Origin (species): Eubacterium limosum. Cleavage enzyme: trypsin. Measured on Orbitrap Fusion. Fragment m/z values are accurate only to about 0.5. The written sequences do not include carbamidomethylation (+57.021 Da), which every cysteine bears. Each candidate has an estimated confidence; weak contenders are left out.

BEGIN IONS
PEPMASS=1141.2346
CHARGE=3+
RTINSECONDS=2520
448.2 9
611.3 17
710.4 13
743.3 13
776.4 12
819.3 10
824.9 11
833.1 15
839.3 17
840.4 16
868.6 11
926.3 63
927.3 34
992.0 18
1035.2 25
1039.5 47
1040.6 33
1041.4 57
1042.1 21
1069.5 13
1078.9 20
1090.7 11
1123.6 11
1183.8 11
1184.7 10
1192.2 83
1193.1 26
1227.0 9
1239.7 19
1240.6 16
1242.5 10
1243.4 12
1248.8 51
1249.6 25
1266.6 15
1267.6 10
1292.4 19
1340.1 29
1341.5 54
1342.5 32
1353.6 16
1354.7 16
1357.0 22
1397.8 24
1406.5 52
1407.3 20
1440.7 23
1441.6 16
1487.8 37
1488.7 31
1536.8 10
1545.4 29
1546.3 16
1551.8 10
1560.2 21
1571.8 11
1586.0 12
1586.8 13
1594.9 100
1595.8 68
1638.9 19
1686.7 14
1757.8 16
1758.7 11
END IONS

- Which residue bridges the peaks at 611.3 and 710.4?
  A gap of 99.1 fits valine (V), residue mass 99.1.

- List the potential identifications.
  FRPDNLPETGDVPLIADMSSNILSEVYDVSK
Probability: 0.99
Competing matches: none close

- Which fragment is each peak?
  y4 at 448.2; y5 at 611.3; y6 at 710.4; b6 at 743.3; b14²⁺ at 776.4; b15²⁺ at 833.1; y7 at 839.3; b16²⁺ at 868.6; y8 at 926.3; y8 13C at 927.3; b19²⁺ at 1035.2; y9 at 1039.5; y9 13C at 1040.6; y19²⁺ at 1041.4; b20-H2O²⁺ at 1069.5; b20²⁺ at 1078.9; y20²⁺ at 1090.7; b22²⁺ at 1192.2; y23²⁺ at 1227.0; b23-H2O²⁺ at 1239.7; b11 at 1242.5; b23²⁺ at 1248.8; y11 at 1266.6; y11 13C at 1267.6; b24²⁺ at 1292.4; y25²⁺ at 1340.1; b12 at 1341.5; b12 13C at 1342.5; y12 at 1353.6; y12 13C at 1354.7; b25²⁺ at 1357.0; b26²⁺ at 1406.5; y13 at 1440.7; y13 13C at 1441.6; b27²⁺ at 1487.8; b28²⁺ at 1545.4; b14 at 1551.8; y29²⁺ at 1560.2; y14 at 1571.8; b29²⁺ at 1594.9; y15 at 1686.7; y16 at 1757.8; y16 13C at 1758.7

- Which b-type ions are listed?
  b6, b11, b12, b14, b15, b16, b19, b20, b22, b23, b24, b25, b26, b27, b28 and b29.